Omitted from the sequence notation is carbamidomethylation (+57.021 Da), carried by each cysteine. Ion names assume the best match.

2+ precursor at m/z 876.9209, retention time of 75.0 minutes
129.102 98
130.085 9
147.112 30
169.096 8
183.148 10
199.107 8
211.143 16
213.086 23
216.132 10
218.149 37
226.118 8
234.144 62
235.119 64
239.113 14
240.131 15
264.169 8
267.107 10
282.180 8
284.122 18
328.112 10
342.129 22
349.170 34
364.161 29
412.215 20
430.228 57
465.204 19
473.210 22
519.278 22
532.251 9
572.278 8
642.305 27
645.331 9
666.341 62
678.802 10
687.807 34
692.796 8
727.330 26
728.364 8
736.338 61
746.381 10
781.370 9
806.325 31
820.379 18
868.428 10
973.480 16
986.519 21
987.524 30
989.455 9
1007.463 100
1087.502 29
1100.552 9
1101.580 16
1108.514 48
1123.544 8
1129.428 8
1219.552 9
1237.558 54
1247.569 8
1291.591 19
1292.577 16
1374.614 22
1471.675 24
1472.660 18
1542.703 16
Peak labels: 147.112 y1+, 234.144 y2+, 349.170 y3+, 519.278 y5+, 666.341 y6+, 781.370 y7+, 1007.463 y9+, 1108.514 y10+, 1237.558 y11+, 1374.614 y12+, 687.807 y12++, 1471.675 y13+, 736.338 y13++, 1542.703 y14+, 820.379 y15++, 211.143 b2+, 282.180 b3+, 645.331 b6+, 746.381 b7+, 1087.502 b10+, 1291.591 b12+, 129.102 y1-H2O+, 130.085 y1-NH3+, 216.132 y2-H2O+, 989.455 y9-H2O+, 1219.552 y11-H2O+, 678.802 y12-H2O++, 727.330 y13-H2O++, 264.169 b3-H2O+, 728.364 b7-H2O+, 183.148 a2+, 169.096 int. PA, 199.107 int. TP, 235.119 int. PH, 239.113 int. HE-CO, 267.107 int. HE, 342.129 int. PED, 364.161 int. PHE, 465.204 int. PHET, 532.251 int. PAPHE
Top hit: LPAPHETPEDFGLDSK (0.99)
Elemental formula: C78H117N19O27; Theoretical neutral mass: 1751.8366 Da; Error: -5.3 ppm; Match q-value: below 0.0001; Source protein: Alpha-1,4 glucan phosphorylase (MEDL_3812, A0A8S3PZL0)

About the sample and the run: Species sampled: Mytilus edulis. Sample details: material: digestive gland mitochondria; extract: phosphoprotein enrichment; treatment: hypoxia-reoxygenation (10 min anoxia, 15 min reoxygenation). Enzyme used for proteolysis: trypsin. Spectra from Q Exactive.